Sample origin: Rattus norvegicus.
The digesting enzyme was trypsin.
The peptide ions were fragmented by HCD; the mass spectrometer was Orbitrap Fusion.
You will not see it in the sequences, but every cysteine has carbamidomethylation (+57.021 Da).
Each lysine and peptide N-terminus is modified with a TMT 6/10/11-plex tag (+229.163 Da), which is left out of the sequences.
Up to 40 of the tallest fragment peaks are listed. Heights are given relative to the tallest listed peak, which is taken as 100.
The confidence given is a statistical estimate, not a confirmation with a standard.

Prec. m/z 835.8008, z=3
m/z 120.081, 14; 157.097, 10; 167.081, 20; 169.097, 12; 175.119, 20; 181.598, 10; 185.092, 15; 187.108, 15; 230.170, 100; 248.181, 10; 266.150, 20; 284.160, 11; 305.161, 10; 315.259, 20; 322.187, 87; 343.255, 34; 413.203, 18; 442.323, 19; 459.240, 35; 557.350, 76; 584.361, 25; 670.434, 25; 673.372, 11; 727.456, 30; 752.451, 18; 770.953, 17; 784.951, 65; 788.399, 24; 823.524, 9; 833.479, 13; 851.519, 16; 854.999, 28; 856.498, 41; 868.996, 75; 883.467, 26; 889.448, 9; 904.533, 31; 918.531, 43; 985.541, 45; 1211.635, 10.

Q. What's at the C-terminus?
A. That is proline (P).

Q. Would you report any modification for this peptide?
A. None to report.

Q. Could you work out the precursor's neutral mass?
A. 2504.381 Da, obtained as 3 × (m/z − 1.00728).

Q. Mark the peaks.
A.
* 187.108 = y2 +AP
* 343.255 = b1 +I
* 442.323 = b2 +V
* 557.350 = b3 +D
* 670.434 = b4 +L
* 727.456 = b5 +G
* 856.498 = b6 +E
* 985.541 = b7 +E
* 1211.635 = b9 +PE
* 784.951 = b10^2 +K
* 833.479 = b11^2 +P
* 868.996 = b12^2 +A
* 918.531 = b13^2 +V
* 169.097 = y2-H2O
* 315.259 = a1
* 157.097 = int. PS-CO
* 167.081 = int. PS-H2O
* 185.092 = int. PS
* 266.150 = int. VPS-H2O
* 284.160 = int. VPS
* 413.203 = int. PSVE
* 584.361 = int. PEK
* 752.451 = int. PEKPA
* 851.519 = int. PEKPAV
* 230.170 = tag ion

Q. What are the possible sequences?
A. IVDLGEEPEKPAVPSVEAAP - high